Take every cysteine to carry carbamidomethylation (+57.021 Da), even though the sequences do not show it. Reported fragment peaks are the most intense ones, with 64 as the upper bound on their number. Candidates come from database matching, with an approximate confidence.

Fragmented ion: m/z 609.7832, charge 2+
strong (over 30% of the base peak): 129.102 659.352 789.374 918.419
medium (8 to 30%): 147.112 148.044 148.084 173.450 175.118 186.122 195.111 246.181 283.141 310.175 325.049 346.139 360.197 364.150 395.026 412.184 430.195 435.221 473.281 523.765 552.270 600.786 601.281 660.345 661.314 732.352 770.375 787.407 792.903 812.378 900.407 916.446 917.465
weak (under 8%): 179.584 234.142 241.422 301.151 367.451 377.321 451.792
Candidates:
1. DGKEGAEEIDR | very high
Modified residues: none
Formula: C48H79N15O22
Monoisotopic mass: 1217.5524 Da
Matched intensity: 46%
Cleavages seen: 7 of 10
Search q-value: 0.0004
Source protein: Pre-mRNA-splicing factor 38B (PRPF38B, Q5VTL8)
Location: 243-253
Organism: Homo sapiens
Order taken from the database: E7-D10
Peak labels: {"175.118": "y1", "661.314": "y5", "732.352": "y6", "789.374": "y7", "918.419": "y8", "523.765": "y9^2+", "552.270": "y10^2+", "301.151": "b3", "430.195": "b4", "900.407": "y8-18", "283.141": "b3-18", "412.184": "b4-18", "600.786": "precursor-18^2+", "186.122": "int(GK)"}

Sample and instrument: Organism of origin: Homo sapiens. Experimental condition: strain: HEK293T; material: cells; genotype: 3x-FLAG empty vector; treatment: anti-FLAG pull-down; extract: anti-FLAG immunoprecipitation. Enzyme used for proteolysis: trypsin. Fragmentation by HCD; spectra measured on Orbitrap Fusion.